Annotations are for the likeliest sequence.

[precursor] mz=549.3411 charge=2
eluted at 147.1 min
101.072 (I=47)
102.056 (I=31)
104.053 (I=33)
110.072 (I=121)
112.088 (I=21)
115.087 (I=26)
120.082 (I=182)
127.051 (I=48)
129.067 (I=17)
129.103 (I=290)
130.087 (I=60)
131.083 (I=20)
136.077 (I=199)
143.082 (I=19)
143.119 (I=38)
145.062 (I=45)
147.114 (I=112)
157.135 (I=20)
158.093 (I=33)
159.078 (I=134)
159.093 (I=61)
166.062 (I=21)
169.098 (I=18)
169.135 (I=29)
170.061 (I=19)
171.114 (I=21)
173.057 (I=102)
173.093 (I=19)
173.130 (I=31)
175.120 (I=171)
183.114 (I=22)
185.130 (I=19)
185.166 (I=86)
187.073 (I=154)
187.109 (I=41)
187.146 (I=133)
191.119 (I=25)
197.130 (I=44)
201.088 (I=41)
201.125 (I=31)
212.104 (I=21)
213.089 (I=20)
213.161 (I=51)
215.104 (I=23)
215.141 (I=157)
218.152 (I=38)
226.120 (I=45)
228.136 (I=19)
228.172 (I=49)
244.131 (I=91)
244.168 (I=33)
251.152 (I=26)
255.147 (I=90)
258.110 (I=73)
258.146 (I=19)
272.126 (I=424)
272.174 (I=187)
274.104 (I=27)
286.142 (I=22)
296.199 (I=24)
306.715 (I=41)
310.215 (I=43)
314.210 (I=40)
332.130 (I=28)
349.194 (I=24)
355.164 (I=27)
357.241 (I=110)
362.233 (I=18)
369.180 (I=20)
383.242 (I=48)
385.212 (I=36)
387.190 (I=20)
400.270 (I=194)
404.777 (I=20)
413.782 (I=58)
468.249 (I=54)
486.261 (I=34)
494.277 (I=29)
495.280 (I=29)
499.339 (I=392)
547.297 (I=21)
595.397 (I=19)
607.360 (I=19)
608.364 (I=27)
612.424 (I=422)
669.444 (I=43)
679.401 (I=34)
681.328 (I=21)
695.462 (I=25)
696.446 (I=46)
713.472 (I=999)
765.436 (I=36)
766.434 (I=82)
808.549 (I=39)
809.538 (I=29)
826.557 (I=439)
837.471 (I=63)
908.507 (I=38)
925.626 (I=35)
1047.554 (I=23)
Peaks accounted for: 175.120 (y1 +R) | 272.174 (y2 +P) | 400.270 (y3 +K) | 499.339 (y4 +V) | 612.424 (y5 +L) | 306.715 (y5²⁺) | 713.472 (y6 +T) | 357.241 (y6²⁺) | 826.557 (y7 +L) | 413.782 (y7²⁺) | 925.626 (y8 +V) | 173.057 (b2 +GD) | 272.126 (b3 +V) | 385.212 (b4 +L) | 486.261 (b5 +T) | 158.093 (y1-NH3) | 255.147 (y2-NH3) | 383.242 (y3-NH3) | 595.397 (y5-NH3) | 695.462 (y6-H2O) | 696.446 (y6-NH3) | 808.549 (y7-H2O) | 809.538 (y7-NH3) | 404.777 (y7-H2O²⁺) | 468.249 (b5-H2O) | 145.062 (a2) | 244.131 (a3) | 185.166 (internal-VL-CO) | 187.109 (internal-DV-CO) | 187.146 (internal-LT-CO) | 197.130 (internal-LT-H2O) | 213.161 (internal-VL) | 215.104 (internal-DV) | 215.141 (internal-LT) | 228.172 (internal-VK) | 296.199 (internal-VLT-H2O) | 314.210 (internal-VLT) | 112.088 (immonium R-NH3)
Candidate peptides:
* GDVLTLVKPR [99%]
Mods: none | Molecular formula: C49H88N14O14 | Error: +6.6 ppm | Precursor neutral mass: 1096.668 Da

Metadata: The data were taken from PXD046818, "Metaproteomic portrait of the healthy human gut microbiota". Recorded for this sample: organism: human gut metagenome; material: feces; clinical group: healthy. Enzymatic digestion was performed using trypsin. The measurements used orbitrap as the mass spectrometer and HCD for fragmentation.